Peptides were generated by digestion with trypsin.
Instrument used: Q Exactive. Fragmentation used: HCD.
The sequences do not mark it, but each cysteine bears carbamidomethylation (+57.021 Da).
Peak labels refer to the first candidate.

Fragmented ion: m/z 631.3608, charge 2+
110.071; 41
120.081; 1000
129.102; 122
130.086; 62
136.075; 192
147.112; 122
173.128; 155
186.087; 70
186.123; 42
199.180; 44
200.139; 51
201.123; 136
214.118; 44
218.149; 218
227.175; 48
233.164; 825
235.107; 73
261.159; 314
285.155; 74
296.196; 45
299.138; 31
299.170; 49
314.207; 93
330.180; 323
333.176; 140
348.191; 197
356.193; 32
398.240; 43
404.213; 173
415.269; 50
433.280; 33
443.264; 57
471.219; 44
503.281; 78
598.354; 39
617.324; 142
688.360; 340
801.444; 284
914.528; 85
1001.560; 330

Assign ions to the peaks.
147.112 y1 +K
218.149 y2 +A
333.176 y3 +D
404.213 y4 +A
503.281 y5 +V
617.324 y6 +N
688.360 y7 +A
801.444 y8 +L
914.528 y9 +L
1001.560 y10 +S
261.159 b2 +IF
348.191 b3 +S
129.102 y1-H2O
130.086 y1-NH3
200.139 y2-H2O
201.123 y2-NH3
330.180 b3-H2O
443.264 b4-H2O
233.164 a2
186.087 internal-AN
186.123 internal-NV-CO
199.180 internal-LL-CO
214.118 internal-NV
227.175 internal-LL
235.107 internal-FS
285.155 internal-ANV
296.196 internal-SLL-H2O
299.170 internal-LAN
314.207 internal-SLL
356.193 internal-ANVA
398.240 internal-LANV
120.081 Imm-F

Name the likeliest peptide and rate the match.
IFSLLANVADAK 0.90; LFSLLANVADAK 0.10